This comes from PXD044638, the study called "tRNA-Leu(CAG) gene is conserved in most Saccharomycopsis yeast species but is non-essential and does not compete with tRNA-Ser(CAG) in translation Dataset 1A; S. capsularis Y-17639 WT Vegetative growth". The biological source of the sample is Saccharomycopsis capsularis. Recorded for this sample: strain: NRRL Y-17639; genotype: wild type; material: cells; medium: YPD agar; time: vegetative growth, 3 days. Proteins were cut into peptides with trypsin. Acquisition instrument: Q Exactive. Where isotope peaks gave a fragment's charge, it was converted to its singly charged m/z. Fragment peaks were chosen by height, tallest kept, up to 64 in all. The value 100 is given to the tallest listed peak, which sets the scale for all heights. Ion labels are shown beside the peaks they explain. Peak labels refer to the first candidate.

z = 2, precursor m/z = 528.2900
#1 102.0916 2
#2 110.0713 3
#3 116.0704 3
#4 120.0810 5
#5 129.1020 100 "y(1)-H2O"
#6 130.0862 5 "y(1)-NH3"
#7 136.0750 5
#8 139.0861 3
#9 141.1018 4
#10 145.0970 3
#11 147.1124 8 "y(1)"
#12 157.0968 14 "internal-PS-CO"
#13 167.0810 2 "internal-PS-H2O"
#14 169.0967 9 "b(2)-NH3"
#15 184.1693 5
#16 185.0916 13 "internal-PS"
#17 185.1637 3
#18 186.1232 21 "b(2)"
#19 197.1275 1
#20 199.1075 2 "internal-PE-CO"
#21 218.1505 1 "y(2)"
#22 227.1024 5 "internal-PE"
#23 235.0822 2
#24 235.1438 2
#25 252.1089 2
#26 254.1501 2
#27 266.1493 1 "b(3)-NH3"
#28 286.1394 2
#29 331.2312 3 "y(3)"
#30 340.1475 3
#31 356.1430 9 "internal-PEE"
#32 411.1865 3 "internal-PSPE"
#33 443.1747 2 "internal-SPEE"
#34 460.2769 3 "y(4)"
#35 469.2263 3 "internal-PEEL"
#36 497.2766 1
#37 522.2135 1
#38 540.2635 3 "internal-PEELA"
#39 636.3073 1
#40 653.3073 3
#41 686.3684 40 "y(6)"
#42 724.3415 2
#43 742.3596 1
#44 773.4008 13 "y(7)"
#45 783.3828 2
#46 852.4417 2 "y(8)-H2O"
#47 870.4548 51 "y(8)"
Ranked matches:
1) GKPSPEELAK | 99%
Formula: C46H78N12O16; Monoisotopic mass: 1054.5659 Da; Matched intensity: 84%; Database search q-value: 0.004; Termini: one end was not made by the enzyme; Order not shown by the fragments: G1-K2, P5-E6